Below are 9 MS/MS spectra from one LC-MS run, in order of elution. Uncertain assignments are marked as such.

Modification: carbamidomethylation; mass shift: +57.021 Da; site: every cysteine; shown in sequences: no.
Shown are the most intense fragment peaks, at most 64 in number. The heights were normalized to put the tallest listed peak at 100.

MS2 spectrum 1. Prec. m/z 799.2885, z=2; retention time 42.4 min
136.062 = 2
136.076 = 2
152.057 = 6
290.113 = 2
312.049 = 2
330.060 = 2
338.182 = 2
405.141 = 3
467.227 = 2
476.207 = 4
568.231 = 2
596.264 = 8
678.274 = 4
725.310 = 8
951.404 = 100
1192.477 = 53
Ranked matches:
#1 GSYGS[+79.9663]DPEEEEYR: secure
Chemical formula: C63H89N16O31P; Calculated mass: 1596.5617 Da; Precursor error: +0.5 ppm; Intensity explained: 93%; Protein match: Tight junction protein 2 (Tjp2, Q9Z0U1); Stretches of unproven order: G1-D6, P7-E8, Y12-R13
Ion assignments: 338.182 y2+ | 467.227 y3+ | 596.264 y4+ | 725.310 y5+ | 951.404 y7+ | 476.207 y7++ | 568.231 y9-H3PO4++ | 1192.477 y10-H3PO4+ | 678.274 y11-H3PO4++ | 290.113 b3-H2O+ | 136.076 imm(Y)

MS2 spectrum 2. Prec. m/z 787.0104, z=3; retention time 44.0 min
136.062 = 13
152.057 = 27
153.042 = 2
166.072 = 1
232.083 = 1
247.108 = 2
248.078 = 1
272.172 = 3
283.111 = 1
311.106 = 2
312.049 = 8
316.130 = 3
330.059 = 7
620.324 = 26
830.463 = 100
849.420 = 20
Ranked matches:
#1 M[+15.9949]YS[+79.9663]PSPSDGPASQQPLPNHPR: uncertain
#2 M[+15.9949]YSPS[+79.9663]PSDGPASQQPLPNHPR: uncertain
The peaks do not settle the modification site.
Protein match: Protein transport protein Sec16A (Sec16a, E9QAT4)
Ion assignments (top candidate): 272.172 y2+ | 620.324 y5+ | 830.463 y7+ | 849.420 y16++ | 311.106 b2+ | 247.108 b2-CH4SO+ | 283.111 a2+

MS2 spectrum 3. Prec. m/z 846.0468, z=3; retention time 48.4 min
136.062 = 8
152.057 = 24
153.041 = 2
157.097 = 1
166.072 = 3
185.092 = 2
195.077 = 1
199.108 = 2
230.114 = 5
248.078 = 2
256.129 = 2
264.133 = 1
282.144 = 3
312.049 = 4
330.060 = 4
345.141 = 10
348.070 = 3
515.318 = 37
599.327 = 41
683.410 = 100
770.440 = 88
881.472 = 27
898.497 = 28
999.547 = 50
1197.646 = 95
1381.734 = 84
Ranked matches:
#1 TQDPSS[+79.9663]PCTTPSPTTQSPAPSAIK: uncertain
#2 TQDPS[+79.9663]SPCTTPSPTTQSPAPSAIK: outside chance
#3 TQDPSSPCTT[+79.9663]PSPTTQSPAPSAIK: outside chance
The peaks do not settle the modification site.
Protein match: Chromatin assembly factor 1 subunit B (Chaf1b, Q9D0N7)
Ion assignments (top candidate): 515.318 y5+ | 683.410 y7+ | 770.440 y8+ | 898.497 y9+ | 999.547 y10+ | 1197.646 y12+ | 599.327 y12++ | 1381.734 y14+ | 230.114 b2+ | 345.141 b3+ | 881.472 y9-NH3+ | 157.097 internal-PS-CO | 185.092 internal-PS | 199.108 internal-TP | 256.129 internal-SPA | 264.133 internal-PSP-H2O | 282.144 internal-PSP

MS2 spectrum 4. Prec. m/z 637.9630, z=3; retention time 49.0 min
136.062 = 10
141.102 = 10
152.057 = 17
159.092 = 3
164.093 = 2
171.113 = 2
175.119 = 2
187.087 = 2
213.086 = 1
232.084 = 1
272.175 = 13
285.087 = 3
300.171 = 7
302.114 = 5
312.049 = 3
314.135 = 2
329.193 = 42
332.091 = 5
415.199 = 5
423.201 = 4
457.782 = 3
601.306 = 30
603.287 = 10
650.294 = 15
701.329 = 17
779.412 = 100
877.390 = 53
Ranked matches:
#1 IWDPTPSHTPAGAAT[+79.9663]PGR: probable
Chemical formula: C81H123N24O28P; Calculated mass: 1910.8676 Da; Precursor error: -0.2 ppm; Intensity explained: 77%; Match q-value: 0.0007; Protein match: Splicing factor 3B subunit 1 (Sf3b1, Q99NB9); Stretches of unproven order: I1-W2, P4-T5, P6-T9, P10-T15, P16-G17
Ion assignments: 175.119 y1+ | 329.193 y3+ | 877.390 y9+ | 650.294 y13++ | 300.171 b2+ | 415.199 b3+ | 779.412 y9-H3PO4+ | 601.306 y13-H3PO4++ | 272.175 a2+ | 213.086 internal-DP | 302.114 internal-WD | 314.135 internal-DPT | 423.201 internal-TPSH | 159.092 imm(W)

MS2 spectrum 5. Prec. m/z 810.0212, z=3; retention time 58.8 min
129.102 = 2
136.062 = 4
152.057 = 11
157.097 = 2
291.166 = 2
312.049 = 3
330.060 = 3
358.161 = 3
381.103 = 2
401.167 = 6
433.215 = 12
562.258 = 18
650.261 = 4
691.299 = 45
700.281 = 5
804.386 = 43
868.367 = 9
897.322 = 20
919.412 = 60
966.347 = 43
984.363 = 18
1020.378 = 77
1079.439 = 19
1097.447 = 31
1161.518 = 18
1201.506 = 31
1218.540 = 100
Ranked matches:
#1 KDS[+79.9663]EEEVSLLGNQDIEEGNSR: secure
Chemical formula: C94H155N28O45P; Calculated mass: 2427.0439 Da; Precursor error: -0.9 ppm; Intensity explained: 79%; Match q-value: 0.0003; Protein match: V-type proton ATPase 116 kDa subunit a 2 (Atp6v0a2, P15920); Stretches of unproven order: K1-V7, N12-Q13, G18-R21
Ion assignments: 433.215 y4+ | 562.258 y5+ | 691.299 y6+ | 804.386 y7+ | 919.412 y8+ | 1161.518 y10+ | 1218.540 y11+ | 897.322 b7+ | 984.363 b8+ | 1097.447 b9+ | 1201.506 y11-NH3+ | 700.281 b6-H3PO4+ | 966.347 b8-H2O+ | 1079.439 b9-H2O+ | 358.161 internal-EEV

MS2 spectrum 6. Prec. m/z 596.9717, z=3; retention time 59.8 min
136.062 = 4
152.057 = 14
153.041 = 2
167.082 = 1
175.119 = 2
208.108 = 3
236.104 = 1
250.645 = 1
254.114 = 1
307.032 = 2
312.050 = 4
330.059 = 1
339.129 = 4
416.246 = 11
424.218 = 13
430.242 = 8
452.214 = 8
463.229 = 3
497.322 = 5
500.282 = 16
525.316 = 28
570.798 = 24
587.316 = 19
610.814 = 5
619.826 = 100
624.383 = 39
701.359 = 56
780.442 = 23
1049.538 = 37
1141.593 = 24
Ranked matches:
#1 RIPSAVSS[+79.9663]PLNSPLDR: favoured
#2 RIPSAVS[+79.9663]SPLNSPLDR: outside chance
The peaks do not settle the modification site.
Protein match: Nuclear pore complex protein Nup153 (Nup153, E9Q3G8)
Ion assignments (top candidate): 175.119 y1+ | 500.282 y4+ | 250.645 y4++ | 587.316 y5+ | 701.359 y6+ | 525.316 b5+ | 624.383 b6+ | 780.442 b8-H3PO4+ | 497.322 a5+

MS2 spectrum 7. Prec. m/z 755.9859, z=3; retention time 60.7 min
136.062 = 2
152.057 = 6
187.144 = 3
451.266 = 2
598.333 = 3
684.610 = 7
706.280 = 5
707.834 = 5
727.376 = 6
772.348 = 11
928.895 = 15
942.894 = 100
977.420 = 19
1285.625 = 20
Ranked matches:
#1 TLPS[+79.9663]EDEEGEEDKEFYLR: probable
Chemical formula: C94H141N22O41P; Calculated mass: 2264.9362 Da; Precursor error: -0.2 ppm; Intensity explained: 35%; Protein match: Nesprin-1 (Syne1, Q6ZWR6); Stretches of unproven order: T1-L2, P3-D6, E8-K13, Y16-R18
Ion assignments: 451.266 y3+ | 598.333 y4+ | 727.376 y5+ | 707.834 y11++ | 772.348 y12++ | 684.610 y16+++ | 928.895 y15-H3PO4++ | 977.420 y16-H3PO4++ | 187.144 a2+

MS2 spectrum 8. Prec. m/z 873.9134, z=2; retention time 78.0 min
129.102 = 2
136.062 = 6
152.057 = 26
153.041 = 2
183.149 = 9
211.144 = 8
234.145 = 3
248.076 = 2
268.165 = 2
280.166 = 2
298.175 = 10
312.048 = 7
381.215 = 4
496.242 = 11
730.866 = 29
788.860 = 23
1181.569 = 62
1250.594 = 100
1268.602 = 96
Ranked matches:
#1 VAPLSSS[+79.9663]LDTSLDFSK: uncertain
#2 VAPLSSSLDTS[+79.9663]LDFSK: outside chance
#3 VAPLSSSLDT[+79.9663]SLDFSK: outside chance
#4 VAPLSS[+79.9663]SLDTSLDFSK: outside chance
The peaks do not settle the modification site.
Protein match: UV radiation resistance-associated protein (Uvrag, Q8K245)
Ion assignments (top candidate): 234.145 y2+ | 381.215 y3+ | 496.242 y4+ | 788.860 y14++ | 268.165 b3+ | 129.102 y1-H2O+ | 1181.569 y11-H3PO4+ | 1268.602 y12-H3PO4+ | 183.149 internal-PL-CO | 211.144 internal-PL | 280.166 internal-PLS-H2O | 298.175 internal-PLS

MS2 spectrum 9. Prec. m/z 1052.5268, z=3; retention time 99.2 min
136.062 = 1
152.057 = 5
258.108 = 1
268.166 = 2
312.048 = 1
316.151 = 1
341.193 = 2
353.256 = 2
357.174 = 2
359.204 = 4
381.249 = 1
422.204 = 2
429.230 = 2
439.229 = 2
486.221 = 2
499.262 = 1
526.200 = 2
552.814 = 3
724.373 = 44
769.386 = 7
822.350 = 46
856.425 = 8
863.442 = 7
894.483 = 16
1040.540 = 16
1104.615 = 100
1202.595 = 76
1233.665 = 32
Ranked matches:
#1 GPGQVSTAASALSLDLQEVEPLGLPQAS[+79.9663]PSR: probable
Chemical formula: C132H220N37O50P; Calculated mass: 3154.5547 Da; Precursor error: +1.2 ppm; Intensity explained: 95%; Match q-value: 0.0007; Protein match: Enhancer of mRNA-decapping protein 4 (Edc4, Q3UJB9); Stretches of unproven order: G1-V5, S6-A9, A11-L12, S13-E20, P21-L24, P25-A27, P29-R31
Ion assignments: 359.204 y3+ | 526.200 y4+ | 822.350 y7+ | 1202.595 y11+ | 439.229 b5+ | 769.386 b9+ | 856.425 b10+ | 1040.540 b12+ | 341.193 y3-H2O+ | 499.262 y5-H3PO4+ | 724.373 y7-H3PO4+ | 894.483 y9-H3PO4+ | 1104.615 y11-H3PO4+ | 552.814 y11-H3PO4++ | 1233.665 y12-H3PO4+ | 422.204 b5-NH3+ | 258.108 internal-QE | 268.166 internal-PLG | 316.151 internal-SLD | 357.174 internal-DLQ | 381.249 internal-PLGL | 486.221 internal-DLQE

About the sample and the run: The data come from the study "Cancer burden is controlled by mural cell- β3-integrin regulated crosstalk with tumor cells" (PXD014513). Sample origin: Mus musculus. The study asks how beta3-integrin on mural cells (pericytes) controls paracrine crosstalk with tumor cells. Phosphoproteomes were compared between wild-type and beta3-integrin-null pericytes, and between B16F0 melanoma cells treated for 24 hours with conditioned medium from wild-type or beta3-integrin-null pericytes. Lysis in 8 M urea, dilution to 2 M with HEPES, trypsin digestion, Oasis-HLB desalting, TiO2 phosphopeptide enrichment; LC-MS/MS on Q Exactive Plus. Sample details: extract: TiO2 phosphopeptide enrichment. The proteins were cleaved with trypsin. The instrument in this experiment was Q Exactive Plus.